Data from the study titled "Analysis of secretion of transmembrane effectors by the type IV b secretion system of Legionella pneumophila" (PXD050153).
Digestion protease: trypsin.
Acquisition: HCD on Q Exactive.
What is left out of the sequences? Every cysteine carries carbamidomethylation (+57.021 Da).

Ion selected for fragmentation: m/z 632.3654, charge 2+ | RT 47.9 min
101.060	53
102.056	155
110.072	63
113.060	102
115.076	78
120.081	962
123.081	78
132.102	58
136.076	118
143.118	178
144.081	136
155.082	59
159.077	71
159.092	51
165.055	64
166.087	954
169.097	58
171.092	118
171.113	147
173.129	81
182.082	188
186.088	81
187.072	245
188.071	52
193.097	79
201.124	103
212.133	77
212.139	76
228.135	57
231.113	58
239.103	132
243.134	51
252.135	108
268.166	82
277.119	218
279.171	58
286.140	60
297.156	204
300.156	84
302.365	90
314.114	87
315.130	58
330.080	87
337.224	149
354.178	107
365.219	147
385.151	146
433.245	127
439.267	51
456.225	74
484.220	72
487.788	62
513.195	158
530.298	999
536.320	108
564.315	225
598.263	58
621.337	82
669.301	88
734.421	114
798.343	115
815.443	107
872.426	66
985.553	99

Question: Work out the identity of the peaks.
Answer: 120.081 (F immonium) | 143.118 (a2) | 155.082 (int GP) | 166.087 (y1) | 169.097 (int PA) | 171.113 (b2) | 186.088 (int QG) | 252.135 (int PPG) | 268.166 (b3) | 279.171 (y2) | 297.156 (int PAQ) | 354.178 (int PAQG) | 365.219 (int GPIP) | 433.245 (y4) | 530.298 (y5) | 564.315 (int PAQGPI) | 621.337 (b7) | 734.421 (b8) | 985.553 (b11)

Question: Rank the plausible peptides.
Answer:
  GIPAQGPIPPGIF (prob. 0.90)

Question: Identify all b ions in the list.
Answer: b2, b3, b7, b8 and b11.

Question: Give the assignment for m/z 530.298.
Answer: What appears at m/z 530.298 is y5, namely the last 5 residues (PPGIF), charge 1+.

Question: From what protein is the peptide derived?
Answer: Extracellular solute-binding protein (hbpA, A0A378K4A6), residues 452 to 464; the same sequence is also encoded elsewhere (other genes: 4).